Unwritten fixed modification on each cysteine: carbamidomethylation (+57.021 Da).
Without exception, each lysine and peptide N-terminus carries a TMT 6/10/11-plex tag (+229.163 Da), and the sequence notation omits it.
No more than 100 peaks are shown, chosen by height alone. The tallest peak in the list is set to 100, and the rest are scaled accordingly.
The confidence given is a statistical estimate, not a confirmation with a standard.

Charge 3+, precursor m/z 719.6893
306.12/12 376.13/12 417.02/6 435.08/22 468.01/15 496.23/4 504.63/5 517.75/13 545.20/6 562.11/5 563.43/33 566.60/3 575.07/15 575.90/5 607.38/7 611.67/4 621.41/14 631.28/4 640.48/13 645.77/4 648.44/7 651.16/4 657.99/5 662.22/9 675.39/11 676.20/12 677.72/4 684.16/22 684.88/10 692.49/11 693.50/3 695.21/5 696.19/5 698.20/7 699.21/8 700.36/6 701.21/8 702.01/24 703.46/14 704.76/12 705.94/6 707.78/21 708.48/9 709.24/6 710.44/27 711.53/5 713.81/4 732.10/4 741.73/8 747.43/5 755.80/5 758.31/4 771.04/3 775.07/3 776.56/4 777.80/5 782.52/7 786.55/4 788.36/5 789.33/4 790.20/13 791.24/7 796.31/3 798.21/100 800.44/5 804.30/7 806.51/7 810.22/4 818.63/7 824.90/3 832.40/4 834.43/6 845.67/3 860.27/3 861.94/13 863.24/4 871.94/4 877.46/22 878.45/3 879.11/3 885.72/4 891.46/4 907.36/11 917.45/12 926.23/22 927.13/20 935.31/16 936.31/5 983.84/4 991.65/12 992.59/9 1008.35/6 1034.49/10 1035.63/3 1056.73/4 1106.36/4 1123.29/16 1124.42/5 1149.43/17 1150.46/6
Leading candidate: LTTFNEVDMSNIQEMR
Match probability: 99%
Mods: only the fixed ones; Chemical formula: C88[13C]4H150N23[15N]O31S2; Mass error: +0.7 ppm; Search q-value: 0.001; Protein: Dihydrolipoyllysine-residue succinyltransferase component of 2-oxoglutarate dehydrogenase complex, mitochondrial (Dlst, Q9D2G2); Observed mass: 2156.046 Da; Peptide ends: one end was not made by the enzyme; Residues the ladder does not order: L1-E6, N11-I12, M15-R16
Peak assignments:
306.12	y2
435.08	y3
563.43	y4
790.20	y6
877.46	y7
1008.35	y8
1123.29	y9
935.31	b6
1034.49	b7
1149.43	b8
575.07	b8(2+)
684.16	b10(2+)
798.21	b12(2+)
861.94	b13(2+)
926.23	b14(2+)
676.20	y5 or y11(2+)
917.45	b6-H2O or b14-H2O(2+)
791.24	y6 M+1
878.45	y7 M+1
936.31	b6 M+1
1035.63	b7 M+1
1124.42	y9 M+1
1150.46	b8 M+1

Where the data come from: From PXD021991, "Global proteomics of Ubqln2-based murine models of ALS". The study's record names Homo sapiens and Mus musculus. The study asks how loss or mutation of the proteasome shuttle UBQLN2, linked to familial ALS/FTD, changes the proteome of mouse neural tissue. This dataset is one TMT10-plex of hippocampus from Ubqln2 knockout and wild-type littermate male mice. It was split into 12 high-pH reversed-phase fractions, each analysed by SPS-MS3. Protein digestion was performed with trypsin. MS2 fragmentation method: CID. Low-resolution MS/MS; allow 0.5 m/z on fragment masses.